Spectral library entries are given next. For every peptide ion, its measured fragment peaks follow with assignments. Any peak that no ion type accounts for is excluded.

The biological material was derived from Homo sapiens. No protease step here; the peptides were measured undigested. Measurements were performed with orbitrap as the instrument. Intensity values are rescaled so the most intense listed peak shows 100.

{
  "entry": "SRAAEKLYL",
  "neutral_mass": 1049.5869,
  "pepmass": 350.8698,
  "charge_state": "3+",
  "productMz": [84.045,84.081,86.097,102.055,132.102,136.076,227.115,244.141,287.183,295.167,315.178,358.220,386.215,487.261,515.257,643.356,738.425,756.435,891.505,919.500],
  "int": [4.4,8.3,100.0,6.0,33.7,33.8,4.8,5.7,2.5,2.7,12.1,4.0,9.7,2.1,9.5,15.8,51.6,20.5,75.8,16.7],
  "assignment": ["immonium E-H2O","immonium K-NH3","immonium L/I","immonium E","y1","immonium Y","b2-NH3","b2","a3","y2","b3","a4","b4","a5","b5","b6","b7-H2O","b7","a8","b8"]
}
Confidence in the match: confident

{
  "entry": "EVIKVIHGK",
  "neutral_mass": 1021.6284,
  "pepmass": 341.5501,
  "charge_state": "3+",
  "productMz": [129.103,130.087,147.113,171.101,186.124,187.108,201.124,204.135,211.107,229.119,265.514,277.178,323.182,324.168,335.548,350.220,397.768,452.290,454.278,478.316,551.356,553.347,681.443],
  "int": [100.0,4.6,4.4,7.2,4.4,3.9,23.7,22.1,4.6,3.1,2.6,2.6,6.1,3.4,2.3,11.8,2.4,2.7,20.1,6.7,19.6,40.4,41.4],
  "assignment": ["y1-H2O","y1-NH3","y1","y3^2+","y2-H2O","y2-NH3","a2","y2","b2-H2O","b2","y7^3+","y5^2+","y3-H2O","y3-NH3","precursor-H2O^3+","internal VIH","y7^2+","b4-H2O","y4","internal KVIH","b5-H2O","y5","y6"]
}
Confidence in the match: confident